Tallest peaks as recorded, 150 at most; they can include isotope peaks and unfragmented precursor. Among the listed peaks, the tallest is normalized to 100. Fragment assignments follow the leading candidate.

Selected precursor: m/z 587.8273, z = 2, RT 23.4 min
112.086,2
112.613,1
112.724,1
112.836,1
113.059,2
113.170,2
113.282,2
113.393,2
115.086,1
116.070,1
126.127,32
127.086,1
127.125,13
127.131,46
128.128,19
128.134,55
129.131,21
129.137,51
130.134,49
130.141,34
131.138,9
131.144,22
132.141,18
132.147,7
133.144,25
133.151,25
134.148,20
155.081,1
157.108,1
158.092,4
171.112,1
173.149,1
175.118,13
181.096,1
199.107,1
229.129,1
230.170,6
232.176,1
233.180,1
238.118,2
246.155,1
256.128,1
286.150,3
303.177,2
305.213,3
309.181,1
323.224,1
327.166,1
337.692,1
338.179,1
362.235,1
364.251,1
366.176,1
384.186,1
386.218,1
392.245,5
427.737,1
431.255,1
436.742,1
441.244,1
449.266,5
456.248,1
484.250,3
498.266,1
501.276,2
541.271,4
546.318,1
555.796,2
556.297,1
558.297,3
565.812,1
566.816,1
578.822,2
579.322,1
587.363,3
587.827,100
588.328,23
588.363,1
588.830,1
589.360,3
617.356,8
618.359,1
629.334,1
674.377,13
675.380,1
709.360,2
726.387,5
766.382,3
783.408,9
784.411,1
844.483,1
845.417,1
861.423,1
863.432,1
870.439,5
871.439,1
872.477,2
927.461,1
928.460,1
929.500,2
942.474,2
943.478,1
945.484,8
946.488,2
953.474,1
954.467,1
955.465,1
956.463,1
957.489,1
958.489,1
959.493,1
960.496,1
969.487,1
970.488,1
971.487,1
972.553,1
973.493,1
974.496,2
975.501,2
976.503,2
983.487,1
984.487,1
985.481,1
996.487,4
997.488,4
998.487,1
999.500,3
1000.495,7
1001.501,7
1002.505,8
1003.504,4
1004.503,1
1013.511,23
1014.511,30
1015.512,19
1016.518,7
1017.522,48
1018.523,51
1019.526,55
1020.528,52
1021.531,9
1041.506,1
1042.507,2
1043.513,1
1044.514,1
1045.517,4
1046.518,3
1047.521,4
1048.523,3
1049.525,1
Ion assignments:
mz,ion
175.12,y1+
246.16,y2+
303.18,y3+
501.28,y5+
558.30,y6+
629.33,y7+
726.39,y8+
783.41,y9+
392.25,b1+
449.27,b2+
546.32,b3+
617.36,b4+
674.38,b5+
872.48,b7+
929.50,b8+
157.11,y1-H2O+
158.09,y1-NH3+
229.13,y2-NH3+
286.15,y3-NH3+
386.22,y4-H2O+
484.25,y5-NH3+
541.27,y6-NH3+
709.36,y8-NH3+
766.38,y9-NH3+
431.26,b2-H2O+
364.25,a1+
589.36,a4+
844.48,a7+
578.82,precursor-H2O++
587.83,precursor++
238.12,GPT-H2O internal
256.13,GPT internal
327.17,AGPT internal
112.09,imm. R-NH3
305.21,tag ion
126.13,reporter ion
127.13,reporter ion
127.13,reporter ion
128.13,reporter ion
128.13,reporter ion
129.13,reporter ion
129.14,reporter ion
130.13,reporter ion
130.14,reporter ion
131.14,reporter ion
131.14,reporter ion
132.14,reporter ion
132.15,reporter ion
133.14,reporter ion
133.15,reporter ion
134.15,reporter ion
579.32,precursor-H2O++ 13C
588.33,precursor++ 13C
588.83,precursor++ 13C2
618.36,b4+ 13C
675.38,b5+ 13C
784.41,y9+ 13C
Candidate peptides:
#1 (+304.21)-SGPAGPTGAR (secure)
Modifications: a TMTpro tag on the N-terminus; Theoretical neutral mass: 1173.6427 Da; Precursor error: -2.2 ppm; Protein's organism: Homo sapiens; Residues the ladder does not order: P6-T7

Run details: The sample analysed here came from Homo sapiens. The peptides result from digestion with trypsin. How were the spectra acquired? On Orbitrap Exploris 480, using HCD.